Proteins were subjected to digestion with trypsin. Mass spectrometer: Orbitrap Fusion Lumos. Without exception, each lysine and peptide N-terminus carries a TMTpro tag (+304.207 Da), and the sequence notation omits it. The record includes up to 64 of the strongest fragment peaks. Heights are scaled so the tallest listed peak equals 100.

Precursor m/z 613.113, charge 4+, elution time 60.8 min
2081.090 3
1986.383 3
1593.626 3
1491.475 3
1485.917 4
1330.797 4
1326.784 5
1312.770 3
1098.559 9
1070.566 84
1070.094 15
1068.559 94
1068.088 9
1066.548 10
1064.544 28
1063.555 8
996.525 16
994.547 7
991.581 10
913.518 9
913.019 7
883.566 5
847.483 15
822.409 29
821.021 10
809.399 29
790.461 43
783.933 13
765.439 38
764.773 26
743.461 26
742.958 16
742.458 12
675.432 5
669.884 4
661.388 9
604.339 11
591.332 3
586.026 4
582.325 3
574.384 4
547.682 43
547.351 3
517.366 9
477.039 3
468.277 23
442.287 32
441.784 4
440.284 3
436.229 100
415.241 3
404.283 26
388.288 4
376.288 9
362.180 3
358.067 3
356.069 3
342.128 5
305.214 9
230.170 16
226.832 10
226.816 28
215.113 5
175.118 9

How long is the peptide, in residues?
12 residues long.

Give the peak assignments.
* 175.118 = y1
* 883.566 = y4
* 442.287 = y4^2+
* 821.021 = y8^2+
* 547.682 = y8^3+
* 586.026 = y9^3+
* 991.581 = y11^2+
* 661.388 = y11^3+
* 468.277 = b1
* 809.399 = b4
* 669.884 = b6^2+
* 783.933 = b8^2+
* 440.284 = a1
* 342.128 = int PED
* 305.214 = whole tag

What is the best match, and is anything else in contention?
YPEDPKLDYIKR 0.98
Probable second peptide in the scan: VLGTDGFGR [z=2] - y4 436.229, b2 517.366, b3 574.384, b4 675.432, b5 790.461, y8 822.409, b6 847.483, b7 994.547